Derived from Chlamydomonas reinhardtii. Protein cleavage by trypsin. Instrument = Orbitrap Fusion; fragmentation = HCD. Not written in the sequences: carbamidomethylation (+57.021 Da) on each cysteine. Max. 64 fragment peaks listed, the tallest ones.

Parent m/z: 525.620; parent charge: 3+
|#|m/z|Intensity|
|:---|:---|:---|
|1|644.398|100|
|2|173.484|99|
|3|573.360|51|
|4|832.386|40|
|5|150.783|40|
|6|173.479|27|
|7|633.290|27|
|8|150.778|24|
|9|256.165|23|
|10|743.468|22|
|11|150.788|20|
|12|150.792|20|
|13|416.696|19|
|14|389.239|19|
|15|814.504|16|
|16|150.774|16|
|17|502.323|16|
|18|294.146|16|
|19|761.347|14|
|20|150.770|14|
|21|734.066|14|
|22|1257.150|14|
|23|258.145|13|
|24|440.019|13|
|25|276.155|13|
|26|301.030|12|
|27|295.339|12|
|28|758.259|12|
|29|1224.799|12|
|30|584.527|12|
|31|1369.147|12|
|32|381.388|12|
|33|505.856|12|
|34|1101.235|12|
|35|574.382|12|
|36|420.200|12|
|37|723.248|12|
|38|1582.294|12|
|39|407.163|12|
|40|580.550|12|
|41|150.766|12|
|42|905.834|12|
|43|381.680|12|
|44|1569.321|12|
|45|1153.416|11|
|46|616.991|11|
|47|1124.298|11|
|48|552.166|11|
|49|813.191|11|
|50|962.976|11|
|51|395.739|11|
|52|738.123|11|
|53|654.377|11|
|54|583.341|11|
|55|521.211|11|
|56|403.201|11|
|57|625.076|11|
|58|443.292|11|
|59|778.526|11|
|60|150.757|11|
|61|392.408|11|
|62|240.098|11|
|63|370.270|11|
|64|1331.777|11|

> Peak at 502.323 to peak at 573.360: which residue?
Subtraction gives 71.037, which matches the residue mass of alanine (A) (71.037).

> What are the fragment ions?
  276.155 y2
  389.239 y3
  502.323 y4
  573.360 y5
  644.398 y6
  743.468 y7
  814.504 y8
  633.290 b5
  761.347 b6
  832.386 b7
  416.696 b7(2+)
  258.145 y2-H2O
  256.165 internal-AAI

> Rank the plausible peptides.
{"M[Oxidation]KDIEQAVAAILEK": "firm"}